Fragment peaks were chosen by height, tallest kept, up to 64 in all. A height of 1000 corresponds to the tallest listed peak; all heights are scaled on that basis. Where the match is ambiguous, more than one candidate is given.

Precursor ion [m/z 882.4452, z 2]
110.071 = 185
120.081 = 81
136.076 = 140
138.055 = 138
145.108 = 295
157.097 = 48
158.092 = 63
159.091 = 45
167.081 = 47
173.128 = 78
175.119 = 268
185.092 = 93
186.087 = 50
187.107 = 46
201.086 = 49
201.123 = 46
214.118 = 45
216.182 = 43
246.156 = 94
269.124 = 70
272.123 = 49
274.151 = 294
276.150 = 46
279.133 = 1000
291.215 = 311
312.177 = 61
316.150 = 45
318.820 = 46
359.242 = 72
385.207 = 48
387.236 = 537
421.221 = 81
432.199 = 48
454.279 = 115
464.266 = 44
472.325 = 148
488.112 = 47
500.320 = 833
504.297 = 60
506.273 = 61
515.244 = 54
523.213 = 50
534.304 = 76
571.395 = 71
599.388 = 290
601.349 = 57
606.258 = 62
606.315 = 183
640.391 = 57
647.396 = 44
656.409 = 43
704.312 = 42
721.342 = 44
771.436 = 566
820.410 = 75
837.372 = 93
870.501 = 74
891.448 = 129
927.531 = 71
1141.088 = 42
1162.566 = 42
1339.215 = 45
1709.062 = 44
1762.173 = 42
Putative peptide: (itraq4)-EILVGDVGQTVDDPY
Match probability: 99%
Other possibilities: nothing close
Mods: an iTRAQ 4-plex tag on the N-terminus | Precursor mass error: +0.7 ppm | Share of listed intensity explained: 61% | Backbone bonds with an ion: 9 of 14 | Protein match: Cofilin-1 (Cfl1, P18760) | Protein positions: 54-68 | Organism: Mus musculus | Residues whose order the peaks leave open: Q9-D13, P14-Y15
Annotation: {"y2 +PY": 279.133, "b1 +(itraq4)-E": 274.151, "b2 +I": 387.236, "b3 +L": 500.320, "b4 +V": 599.388, "b5 +G": 656.409, "b6 +D": 771.436, "b7 +V": 870.501, "b8 +G": 927.531, "a1": 246.156, "a2": 359.242, "a3": 472.325, "a4": 571.395, "internal VG": 157.097, "internal GQ-CO": 158.092, "internal TV-CO": 173.128, "internal GQ": 186.087, "internal TV": 201.123, "internal VGD": 272.123, "internal TVD": 316.150, "internal LVGD": 385.207, "imm Y": 136.076, "whole tag": 145.108}

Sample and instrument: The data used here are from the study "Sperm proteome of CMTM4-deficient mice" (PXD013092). Taxonomy: Mus musculus. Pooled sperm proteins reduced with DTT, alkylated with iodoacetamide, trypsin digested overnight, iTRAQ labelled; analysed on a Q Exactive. Sample conditions: material: sperm; itraq mix: Cmtm4 knockout and wild type. Digestion was done with trypsin. Instrument of acquisition: Q Exactive.